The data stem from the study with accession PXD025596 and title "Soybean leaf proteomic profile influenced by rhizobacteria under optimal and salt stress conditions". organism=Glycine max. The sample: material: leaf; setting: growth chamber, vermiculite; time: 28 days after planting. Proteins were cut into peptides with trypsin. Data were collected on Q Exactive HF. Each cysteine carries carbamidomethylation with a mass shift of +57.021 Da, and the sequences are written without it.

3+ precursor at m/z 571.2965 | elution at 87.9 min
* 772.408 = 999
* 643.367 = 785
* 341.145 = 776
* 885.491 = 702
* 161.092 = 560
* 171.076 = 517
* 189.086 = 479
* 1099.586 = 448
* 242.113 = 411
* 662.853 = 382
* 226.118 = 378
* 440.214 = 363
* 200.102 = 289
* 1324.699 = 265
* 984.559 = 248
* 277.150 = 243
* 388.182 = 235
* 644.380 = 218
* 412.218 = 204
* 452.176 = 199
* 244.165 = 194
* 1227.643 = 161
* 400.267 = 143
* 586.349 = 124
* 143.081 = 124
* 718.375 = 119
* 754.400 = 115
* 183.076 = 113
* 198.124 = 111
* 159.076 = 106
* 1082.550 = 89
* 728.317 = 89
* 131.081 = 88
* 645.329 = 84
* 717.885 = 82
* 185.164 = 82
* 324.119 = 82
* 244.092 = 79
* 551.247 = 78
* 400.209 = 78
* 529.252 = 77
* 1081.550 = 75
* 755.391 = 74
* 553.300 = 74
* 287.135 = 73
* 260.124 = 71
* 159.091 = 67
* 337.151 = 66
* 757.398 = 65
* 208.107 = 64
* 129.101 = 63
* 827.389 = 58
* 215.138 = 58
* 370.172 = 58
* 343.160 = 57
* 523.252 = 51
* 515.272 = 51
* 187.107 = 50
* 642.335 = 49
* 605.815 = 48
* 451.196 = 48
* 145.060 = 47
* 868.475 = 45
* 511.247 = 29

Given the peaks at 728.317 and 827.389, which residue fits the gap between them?
The gap equals 99.072 and corresponds to valine (V), which has a residue mass of 99.068.

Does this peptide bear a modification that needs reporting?
Negative.

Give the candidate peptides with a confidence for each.
TSAQPQDVIEGWRPK
Estimated probability: 99%

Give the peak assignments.
129.101 is y1-H2O+; 131.081 is SA-CO internal; 159.076 is SA internal; 159.091 is imm(W); 161.092 is a2+; 171.076 is b2-H2O+; 189.086 is b2+; 198.124 is QP-CO internal; 200.102 is AQ internal; 226.118 is QP internal; 242.113 is b3-H2O+; 244.092 is QD internal; 244.165 is y2+; 260.124 is b3+; 287.135 is SAQ internal; 341.145 is PQD internal; 343.160 is QDV internal; 370.172 is b4-H2O+; 388.182 is b4+; 400.209 is GWR internal; 400.267 is y3+; 440.214 is PQDV internal; 529.252 is EGWR internal; 553.300 is PQDVI internal; 586.349 is y4+; 605.815 is y10-NH3++; 643.367 is y5+; 662.853 is y11++; 718.375 is y12-NH3++; 728.317 is b7+; 754.400 is y6-H2O+; 772.408 is y6+; 827.389 is b8+; 885.491 is y7+; 984.559 is y8+; 1099.586 is y9+; 1227.643 is y10+; 1324.699 is y11+

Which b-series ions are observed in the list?
b2, b3, b4, b7 and b8.

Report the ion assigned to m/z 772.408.
The ion y6+ accounts for m/z 772.408: the last 6 residues (EGWRPK), charge 1+.